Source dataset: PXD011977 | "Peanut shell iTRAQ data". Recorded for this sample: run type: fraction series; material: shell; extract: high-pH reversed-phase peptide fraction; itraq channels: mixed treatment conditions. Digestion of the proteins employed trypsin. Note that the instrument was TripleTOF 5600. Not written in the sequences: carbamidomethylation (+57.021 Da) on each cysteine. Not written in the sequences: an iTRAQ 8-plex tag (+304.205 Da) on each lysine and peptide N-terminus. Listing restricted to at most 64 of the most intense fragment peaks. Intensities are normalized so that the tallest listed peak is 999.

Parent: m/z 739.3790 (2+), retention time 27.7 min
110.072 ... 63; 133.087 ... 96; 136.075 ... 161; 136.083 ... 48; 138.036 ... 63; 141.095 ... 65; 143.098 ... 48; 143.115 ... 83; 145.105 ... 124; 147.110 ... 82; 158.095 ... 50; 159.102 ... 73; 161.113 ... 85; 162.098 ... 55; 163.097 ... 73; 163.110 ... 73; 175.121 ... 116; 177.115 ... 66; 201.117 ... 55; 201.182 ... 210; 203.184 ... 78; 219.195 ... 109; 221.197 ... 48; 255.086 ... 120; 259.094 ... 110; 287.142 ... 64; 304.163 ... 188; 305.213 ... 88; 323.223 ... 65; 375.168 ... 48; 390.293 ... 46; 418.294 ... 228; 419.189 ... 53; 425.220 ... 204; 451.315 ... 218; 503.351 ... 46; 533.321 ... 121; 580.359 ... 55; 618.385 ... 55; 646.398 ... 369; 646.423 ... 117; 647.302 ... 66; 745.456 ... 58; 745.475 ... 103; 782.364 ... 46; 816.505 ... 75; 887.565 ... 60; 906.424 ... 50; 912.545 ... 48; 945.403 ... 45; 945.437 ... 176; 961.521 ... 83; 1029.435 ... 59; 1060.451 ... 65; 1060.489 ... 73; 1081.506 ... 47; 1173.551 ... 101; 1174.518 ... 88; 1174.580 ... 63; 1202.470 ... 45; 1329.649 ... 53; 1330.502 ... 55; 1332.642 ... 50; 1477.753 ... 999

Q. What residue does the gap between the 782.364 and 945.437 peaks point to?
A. The gap equals 163.073 and corresponds to tyrosine (Y), which has a residue mass of 163.063.

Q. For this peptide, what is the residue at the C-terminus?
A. Arginine, R.

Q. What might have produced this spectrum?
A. IDYIEDSYR [99%]

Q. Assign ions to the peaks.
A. 136.075 = Imm-Y | 175.121 = y_1 | 305.213 = intact tag | 418.294 = b_1 | 533.321 = b_2 | 782.364 = y_6 | 945.437 = y_7 | 1060.451 = y_8